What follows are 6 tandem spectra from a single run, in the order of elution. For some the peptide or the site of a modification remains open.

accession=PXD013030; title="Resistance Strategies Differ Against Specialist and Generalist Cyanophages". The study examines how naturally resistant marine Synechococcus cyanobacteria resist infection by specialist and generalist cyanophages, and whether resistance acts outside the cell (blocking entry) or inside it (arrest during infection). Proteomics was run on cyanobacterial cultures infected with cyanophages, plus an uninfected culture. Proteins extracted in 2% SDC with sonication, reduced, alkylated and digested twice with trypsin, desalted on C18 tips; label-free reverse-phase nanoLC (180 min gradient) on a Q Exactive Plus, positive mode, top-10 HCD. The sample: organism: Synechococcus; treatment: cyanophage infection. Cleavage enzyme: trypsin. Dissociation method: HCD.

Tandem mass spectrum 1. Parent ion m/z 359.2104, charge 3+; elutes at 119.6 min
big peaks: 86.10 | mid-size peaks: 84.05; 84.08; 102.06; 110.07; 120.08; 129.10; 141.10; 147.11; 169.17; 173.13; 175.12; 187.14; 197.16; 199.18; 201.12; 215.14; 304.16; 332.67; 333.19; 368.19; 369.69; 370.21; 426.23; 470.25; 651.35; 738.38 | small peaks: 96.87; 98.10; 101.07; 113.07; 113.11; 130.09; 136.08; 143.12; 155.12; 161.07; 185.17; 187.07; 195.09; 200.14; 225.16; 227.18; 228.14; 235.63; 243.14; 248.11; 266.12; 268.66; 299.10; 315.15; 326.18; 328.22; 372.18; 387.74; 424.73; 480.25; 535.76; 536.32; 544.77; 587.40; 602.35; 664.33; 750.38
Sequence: unidentified

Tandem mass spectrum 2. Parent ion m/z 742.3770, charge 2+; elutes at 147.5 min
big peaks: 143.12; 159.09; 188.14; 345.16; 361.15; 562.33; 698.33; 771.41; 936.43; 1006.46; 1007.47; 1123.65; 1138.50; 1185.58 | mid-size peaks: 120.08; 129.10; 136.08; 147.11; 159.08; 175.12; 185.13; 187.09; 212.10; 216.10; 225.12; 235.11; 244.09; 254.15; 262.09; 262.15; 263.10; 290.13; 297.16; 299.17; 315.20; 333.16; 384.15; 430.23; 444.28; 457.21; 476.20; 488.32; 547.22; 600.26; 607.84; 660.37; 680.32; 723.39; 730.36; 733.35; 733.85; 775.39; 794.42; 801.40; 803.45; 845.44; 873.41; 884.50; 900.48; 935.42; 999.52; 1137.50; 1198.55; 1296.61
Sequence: none found
Part of the spectrum fits: SAWMAC[+57.0215]DGDLISR (2+, m/z 741.33): b(2) 159.08, y(1) 175.12, y(2) 262.15, b(3) 345.16, b(4) 476.20, y(4) 488.32, y(6) 660.37, y(7) 775.39, y(8) 935.42, y(9) 1006.46, y(10) 1137.50

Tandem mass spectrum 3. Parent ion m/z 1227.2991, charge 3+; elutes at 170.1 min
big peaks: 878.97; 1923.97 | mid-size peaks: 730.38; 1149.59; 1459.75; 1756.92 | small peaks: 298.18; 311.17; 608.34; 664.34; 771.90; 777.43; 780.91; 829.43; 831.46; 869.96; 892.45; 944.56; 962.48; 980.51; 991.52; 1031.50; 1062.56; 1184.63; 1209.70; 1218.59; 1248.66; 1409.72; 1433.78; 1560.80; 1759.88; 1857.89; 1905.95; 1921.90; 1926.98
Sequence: not identified

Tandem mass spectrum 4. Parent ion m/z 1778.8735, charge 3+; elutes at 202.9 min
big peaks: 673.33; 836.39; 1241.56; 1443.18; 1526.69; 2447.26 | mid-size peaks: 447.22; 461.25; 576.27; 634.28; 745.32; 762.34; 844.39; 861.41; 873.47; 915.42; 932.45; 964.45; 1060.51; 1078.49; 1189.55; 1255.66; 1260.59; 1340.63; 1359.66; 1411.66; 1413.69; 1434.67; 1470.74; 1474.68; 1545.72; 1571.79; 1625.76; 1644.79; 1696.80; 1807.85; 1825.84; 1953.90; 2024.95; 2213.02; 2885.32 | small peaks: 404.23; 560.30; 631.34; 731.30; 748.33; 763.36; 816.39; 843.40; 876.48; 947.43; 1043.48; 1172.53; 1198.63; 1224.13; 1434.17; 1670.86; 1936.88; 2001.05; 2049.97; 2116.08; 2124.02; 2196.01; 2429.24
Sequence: unknown

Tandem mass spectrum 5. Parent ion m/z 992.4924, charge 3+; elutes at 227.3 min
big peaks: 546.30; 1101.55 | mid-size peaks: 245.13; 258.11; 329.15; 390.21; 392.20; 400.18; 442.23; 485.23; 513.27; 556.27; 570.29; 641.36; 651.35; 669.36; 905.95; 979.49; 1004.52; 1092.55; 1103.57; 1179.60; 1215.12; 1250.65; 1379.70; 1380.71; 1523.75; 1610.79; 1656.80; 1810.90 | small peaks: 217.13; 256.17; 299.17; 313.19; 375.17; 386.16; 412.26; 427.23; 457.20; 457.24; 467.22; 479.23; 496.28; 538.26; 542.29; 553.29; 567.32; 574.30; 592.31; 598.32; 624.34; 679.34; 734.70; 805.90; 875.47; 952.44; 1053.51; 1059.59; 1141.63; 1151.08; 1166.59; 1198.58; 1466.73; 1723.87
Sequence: unassigned

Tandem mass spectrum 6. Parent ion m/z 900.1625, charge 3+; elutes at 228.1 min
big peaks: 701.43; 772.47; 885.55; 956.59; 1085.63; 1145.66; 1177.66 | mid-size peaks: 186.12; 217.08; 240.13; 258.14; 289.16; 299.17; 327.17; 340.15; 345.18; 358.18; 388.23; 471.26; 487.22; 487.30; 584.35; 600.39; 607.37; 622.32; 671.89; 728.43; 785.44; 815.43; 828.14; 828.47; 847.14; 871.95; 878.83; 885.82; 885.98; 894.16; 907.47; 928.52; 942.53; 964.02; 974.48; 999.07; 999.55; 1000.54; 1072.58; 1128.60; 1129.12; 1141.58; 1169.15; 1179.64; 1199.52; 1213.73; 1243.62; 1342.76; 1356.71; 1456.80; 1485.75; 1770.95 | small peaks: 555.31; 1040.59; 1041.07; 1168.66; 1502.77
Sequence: unknown